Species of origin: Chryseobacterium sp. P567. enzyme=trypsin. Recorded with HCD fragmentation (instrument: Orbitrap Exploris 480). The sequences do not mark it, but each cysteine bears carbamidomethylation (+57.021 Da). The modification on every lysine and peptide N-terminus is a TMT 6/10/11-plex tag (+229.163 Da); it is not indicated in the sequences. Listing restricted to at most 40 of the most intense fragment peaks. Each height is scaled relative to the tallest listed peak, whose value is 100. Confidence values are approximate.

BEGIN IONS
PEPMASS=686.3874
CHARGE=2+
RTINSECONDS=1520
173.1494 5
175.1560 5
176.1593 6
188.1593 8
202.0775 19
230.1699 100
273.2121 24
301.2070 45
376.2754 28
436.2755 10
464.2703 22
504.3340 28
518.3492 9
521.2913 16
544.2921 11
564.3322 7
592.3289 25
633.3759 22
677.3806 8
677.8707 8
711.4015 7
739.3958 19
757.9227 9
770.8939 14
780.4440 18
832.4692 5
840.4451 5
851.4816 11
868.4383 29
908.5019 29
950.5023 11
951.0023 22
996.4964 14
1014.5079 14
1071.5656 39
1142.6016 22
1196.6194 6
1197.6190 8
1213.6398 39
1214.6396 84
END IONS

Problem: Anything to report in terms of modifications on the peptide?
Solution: No, none to report.

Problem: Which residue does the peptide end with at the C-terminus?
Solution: Lysine [K].

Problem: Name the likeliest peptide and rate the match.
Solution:
#1 AYGAFEQK - 99%

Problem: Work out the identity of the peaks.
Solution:
ion	m/z
intact tag	230.1699
a1	273.2121
b1	301.2070
y1	376.2754
a2	436.2755
b2	464.2703
y2	504.3340
b3	521.2913
a4	564.3322
b4	592.3289
y3	633.3759
p-H2O²⁺	677.3806
p-NH3²⁺	677.8707
a5	711.4015
b5	739.3958
y4	780.4440
a6	840.4451
y5	851.4816
b6	868.4383
y6	908.5019
b7	996.4964
y7	1071.5656

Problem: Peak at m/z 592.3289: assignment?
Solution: The peak at m/z 592.3289 comes from b4, that is, the first 4 residues (AYGA), charge 1+.